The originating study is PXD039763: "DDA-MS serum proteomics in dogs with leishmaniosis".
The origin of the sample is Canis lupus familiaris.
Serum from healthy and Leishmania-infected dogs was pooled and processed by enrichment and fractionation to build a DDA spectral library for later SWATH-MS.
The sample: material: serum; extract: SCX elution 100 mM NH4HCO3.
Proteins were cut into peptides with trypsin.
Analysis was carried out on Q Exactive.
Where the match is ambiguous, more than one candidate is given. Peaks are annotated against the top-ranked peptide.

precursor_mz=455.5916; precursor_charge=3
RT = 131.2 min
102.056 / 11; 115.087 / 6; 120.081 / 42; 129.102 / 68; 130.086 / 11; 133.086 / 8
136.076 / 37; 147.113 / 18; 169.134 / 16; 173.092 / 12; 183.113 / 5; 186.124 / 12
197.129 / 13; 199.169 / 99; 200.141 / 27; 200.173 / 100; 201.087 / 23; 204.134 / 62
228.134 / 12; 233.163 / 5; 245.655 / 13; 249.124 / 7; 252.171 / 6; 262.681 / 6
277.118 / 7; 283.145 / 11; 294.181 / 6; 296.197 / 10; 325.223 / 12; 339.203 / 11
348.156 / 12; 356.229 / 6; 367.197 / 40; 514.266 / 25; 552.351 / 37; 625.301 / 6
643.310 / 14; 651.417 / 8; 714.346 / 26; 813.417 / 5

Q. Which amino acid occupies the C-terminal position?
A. Lysine (K)

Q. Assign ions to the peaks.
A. y1 +K at 147.11 | y2 +G at 204.13 | y3 +Y at 367.20 | y4 +F at 514.27 | y5 +E at 643.31 | y6 +A at 714.35 | y7 +V at 813.42 | b2 +NL at 228.13 | b3 +K at 356.23 | b5 +PV at 552.35 | b6 +V at 651.42 | y1-H2O at 129.10 | y1-NH3 at 130.09 | y2-H2O at 186.12 | y4-NH3 2+ at 249.12 | y5-H2O at 625.30 | b3-NH3 at 339.20 | a2 at 200.14 | PV-CO internal at 169.13 | AE-CO internal at 173.09 | PV internal at 197.13 | AE internal at 201.09 | EF internal at 277.12 | PVV internal at 296.20 | KPV internal at 325.22 | AEF internal at 348.16 | E immonium at 102.06 | F immonium at 120.08 | Y immonium at 136.08

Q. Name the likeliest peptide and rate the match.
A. NLKPVVAEFYGK
Certainty: 99%
Alternative assignments: none found

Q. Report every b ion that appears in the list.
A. b2, b3, b5 and b6.